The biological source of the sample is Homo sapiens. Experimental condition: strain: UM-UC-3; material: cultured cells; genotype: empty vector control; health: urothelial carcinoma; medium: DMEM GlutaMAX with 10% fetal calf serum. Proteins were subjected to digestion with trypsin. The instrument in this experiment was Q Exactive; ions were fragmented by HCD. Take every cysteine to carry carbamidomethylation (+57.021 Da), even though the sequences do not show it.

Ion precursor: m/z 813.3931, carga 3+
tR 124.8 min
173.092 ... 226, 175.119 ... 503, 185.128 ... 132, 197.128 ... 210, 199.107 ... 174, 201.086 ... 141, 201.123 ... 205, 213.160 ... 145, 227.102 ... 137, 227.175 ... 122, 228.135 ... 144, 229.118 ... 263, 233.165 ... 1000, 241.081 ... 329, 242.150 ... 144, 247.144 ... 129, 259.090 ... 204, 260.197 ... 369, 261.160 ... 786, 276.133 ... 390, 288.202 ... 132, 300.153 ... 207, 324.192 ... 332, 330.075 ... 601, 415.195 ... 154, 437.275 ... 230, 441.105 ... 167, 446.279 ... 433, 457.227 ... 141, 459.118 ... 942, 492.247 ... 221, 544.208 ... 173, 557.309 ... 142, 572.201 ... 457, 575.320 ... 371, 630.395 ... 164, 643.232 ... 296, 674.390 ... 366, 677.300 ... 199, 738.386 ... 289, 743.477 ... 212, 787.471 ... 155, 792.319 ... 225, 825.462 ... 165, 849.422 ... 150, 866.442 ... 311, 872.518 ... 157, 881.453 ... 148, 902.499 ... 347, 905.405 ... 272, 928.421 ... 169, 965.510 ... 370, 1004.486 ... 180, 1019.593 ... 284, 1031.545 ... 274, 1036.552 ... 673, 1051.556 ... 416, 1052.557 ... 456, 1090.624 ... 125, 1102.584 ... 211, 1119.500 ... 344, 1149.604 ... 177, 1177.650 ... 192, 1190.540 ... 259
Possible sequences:
1. FLFQYDNYGSTAEDIVEWLK [0.99]
Molecular formula: C115H160N24O35 | Monoisotopic mass: 2437.1478 Da | Share of listed intensity explained: 27% | Cleavages seen: 10 of 19 | Organism: Homo sapiens | Neutral mass: 2437.157 Da | Order taken from the database: F1-L2, F3-N7, Y8-T11, L19-K20
Interpreted peaks: a2 (233.165) | y2 (260.197) | b2 (261.160) | internal VEW (415.195) | y3 (446.279) | internal EDIV (457.227) | y4-H2O (557.309) | y4 (575.320) | y5 (674.390) | y6 (787.471) | y7 (902.499) | b7 (928.421) | y8 (1031.545) | y9 (1102.584)